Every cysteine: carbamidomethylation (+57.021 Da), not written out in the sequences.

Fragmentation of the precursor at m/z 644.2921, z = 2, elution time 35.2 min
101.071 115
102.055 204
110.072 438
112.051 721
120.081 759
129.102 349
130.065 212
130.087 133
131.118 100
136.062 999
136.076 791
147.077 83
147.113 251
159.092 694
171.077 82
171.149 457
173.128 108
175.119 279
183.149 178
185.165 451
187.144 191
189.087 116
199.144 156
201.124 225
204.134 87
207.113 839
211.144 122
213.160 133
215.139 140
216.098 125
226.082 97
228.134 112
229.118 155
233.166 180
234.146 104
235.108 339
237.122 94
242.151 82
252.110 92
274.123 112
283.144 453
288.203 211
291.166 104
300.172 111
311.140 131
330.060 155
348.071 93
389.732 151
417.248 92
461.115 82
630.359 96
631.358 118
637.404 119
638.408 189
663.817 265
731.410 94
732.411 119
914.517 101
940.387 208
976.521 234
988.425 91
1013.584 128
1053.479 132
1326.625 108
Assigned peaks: y1 (147.113), y2 (234.146), y8 (940.387), y9 (1053.479), b2 (235.108), y1-18 (129.102), y1-17 (130.087), a2 (207.113), imm(F) (120.081)
Match: SFIDDDDFVSK
Probability correct: 0.65
Not ruled out: another sequence or form (prob. 0.35)
Neutral mass: 1286.570 Da

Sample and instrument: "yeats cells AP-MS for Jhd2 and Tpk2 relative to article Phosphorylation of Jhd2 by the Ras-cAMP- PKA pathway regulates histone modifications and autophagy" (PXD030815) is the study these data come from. The sample analysed here came from Saccharomyces cerevisiae. Sample details: material: affinity-purified protein complexes from cell lysate; medium: YPD rich medium; time: grown to OD600 1.0; extract: anti-FLAG or IgG bead affinity purification, on-bead trypsin digest. The enzyme used for digestion was trypsin. MS2 spectra: HCD, acquired on Q Exactive HF.